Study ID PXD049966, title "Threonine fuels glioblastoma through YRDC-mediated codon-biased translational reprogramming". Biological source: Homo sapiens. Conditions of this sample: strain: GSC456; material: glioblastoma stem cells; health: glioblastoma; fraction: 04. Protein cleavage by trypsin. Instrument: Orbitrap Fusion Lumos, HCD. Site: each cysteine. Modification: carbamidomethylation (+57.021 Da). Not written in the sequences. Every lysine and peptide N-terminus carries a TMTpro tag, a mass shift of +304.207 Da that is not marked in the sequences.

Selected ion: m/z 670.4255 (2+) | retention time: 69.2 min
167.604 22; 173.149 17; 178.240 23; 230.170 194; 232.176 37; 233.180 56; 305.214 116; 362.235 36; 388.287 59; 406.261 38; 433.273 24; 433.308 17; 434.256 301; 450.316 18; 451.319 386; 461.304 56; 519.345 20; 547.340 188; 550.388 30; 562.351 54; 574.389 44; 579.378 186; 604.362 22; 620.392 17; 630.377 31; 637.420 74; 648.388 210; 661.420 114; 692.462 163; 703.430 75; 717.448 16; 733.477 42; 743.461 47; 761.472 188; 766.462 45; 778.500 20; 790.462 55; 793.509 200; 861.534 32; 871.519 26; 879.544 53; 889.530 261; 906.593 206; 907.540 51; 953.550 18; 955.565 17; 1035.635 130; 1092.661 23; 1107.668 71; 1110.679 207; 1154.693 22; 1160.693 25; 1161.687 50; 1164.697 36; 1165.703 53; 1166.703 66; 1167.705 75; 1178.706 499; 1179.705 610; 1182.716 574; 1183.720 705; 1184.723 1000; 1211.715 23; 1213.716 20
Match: GVLESVK, probability 0.99
Modifications: only the fixed ones
Formula: C48[13C]14H108N10[15N]4O17
Precursor error: -0.3 ppm
Backbone bonds with an ion: 6 of 6
Taxon: Homo sapiens
Neutral mass: 1338.836 Da
Labelled peaks: 451.32 -> y1, 889.53 -> b6, 305.21 -> whole tag, 661.42 -> precursor-H2O(2+), 703.43 -> b4, 637.42 -> y3, 461.30 -> b2, 790.46 -> b5, 879.54 -> y5, 766.46 -> y4, 574.39 -> b3, 362.24 -> b1, 861.53 -> y5-H2O, 550.39 -> y2, 871.52 -> b6-H2O, 620.39 -> y3-NH3, 433.31 -> a2